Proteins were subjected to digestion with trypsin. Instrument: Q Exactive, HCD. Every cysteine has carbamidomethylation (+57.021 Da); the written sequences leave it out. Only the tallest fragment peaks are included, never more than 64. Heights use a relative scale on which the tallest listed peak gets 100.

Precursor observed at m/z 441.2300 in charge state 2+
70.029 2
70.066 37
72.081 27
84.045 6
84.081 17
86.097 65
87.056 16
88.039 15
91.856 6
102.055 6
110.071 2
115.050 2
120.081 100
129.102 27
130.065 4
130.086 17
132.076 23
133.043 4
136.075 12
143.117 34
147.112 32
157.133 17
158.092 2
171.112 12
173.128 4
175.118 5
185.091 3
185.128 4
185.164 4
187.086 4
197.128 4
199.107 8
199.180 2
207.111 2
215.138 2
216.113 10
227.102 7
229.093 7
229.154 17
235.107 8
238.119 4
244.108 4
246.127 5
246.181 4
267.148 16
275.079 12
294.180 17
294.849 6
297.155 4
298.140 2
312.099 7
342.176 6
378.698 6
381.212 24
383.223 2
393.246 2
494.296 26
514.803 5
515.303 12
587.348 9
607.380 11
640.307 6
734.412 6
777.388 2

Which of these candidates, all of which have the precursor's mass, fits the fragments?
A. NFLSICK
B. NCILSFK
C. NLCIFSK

Which one? B, NCILSFK. The matched b and y ions number 1 for A, 6 for B and 3 for C.

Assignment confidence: confident, 99%
Peak assignments: 120.08 (immonium F) | 86.10 (immonium L/I) | 147.11 (y1) | 129.10 (y1-H2O) | 494.30 (y4) | 381.21 (y3) | 84.08 (immonium K-NH3) | 130.09 (y1-NH3) | 294.18 (y2) | 87.06 (a1) | 275.08 (b2) | 607.38 (y5) | 235.11 (internal SF) | 133.04 (immonium C(cam)) | 207.11 (internal SF-CO)